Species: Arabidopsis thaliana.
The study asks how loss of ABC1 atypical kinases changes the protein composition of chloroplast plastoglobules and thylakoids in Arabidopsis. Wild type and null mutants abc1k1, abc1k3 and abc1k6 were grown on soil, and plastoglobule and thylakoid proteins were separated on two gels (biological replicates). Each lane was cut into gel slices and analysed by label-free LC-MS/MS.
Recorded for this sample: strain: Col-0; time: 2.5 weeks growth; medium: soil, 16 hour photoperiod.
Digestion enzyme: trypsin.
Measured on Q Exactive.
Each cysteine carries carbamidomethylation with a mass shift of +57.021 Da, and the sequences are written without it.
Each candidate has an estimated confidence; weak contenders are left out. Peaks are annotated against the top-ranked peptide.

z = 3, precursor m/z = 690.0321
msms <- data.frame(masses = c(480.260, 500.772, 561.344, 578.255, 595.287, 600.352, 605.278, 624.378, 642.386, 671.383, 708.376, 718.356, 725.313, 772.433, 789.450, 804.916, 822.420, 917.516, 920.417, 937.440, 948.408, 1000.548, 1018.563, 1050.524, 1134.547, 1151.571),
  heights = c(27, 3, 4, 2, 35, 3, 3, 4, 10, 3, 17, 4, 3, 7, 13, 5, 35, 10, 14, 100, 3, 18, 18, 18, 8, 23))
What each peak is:
480.260: y4
595.287: y5 +D
708.376: y6 +L
822.420: y7 +N
937.440: y8 +D
1050.524: y9 +I
1151.571: y10 +T
642.386: b6
789.450: b7 +F
917.516: b8 +Q
1018.563: b9 +T
578.255: y5-NH3
920.417: y8-NH3
1134.547: y10-NH3
624.378: b6-H2O
772.433: b7-NH3
1000.548: b9-H2O
500.772: b9-H2O²⁺
Sequence: DLTAKLFQTIDNLDYAAR (very strong)
Formula: C92H146N24O30 | Backbone bonds with an ion: 9 of 17 | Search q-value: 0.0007 | Residues the ladder does not order: D1-L6, Y15-R18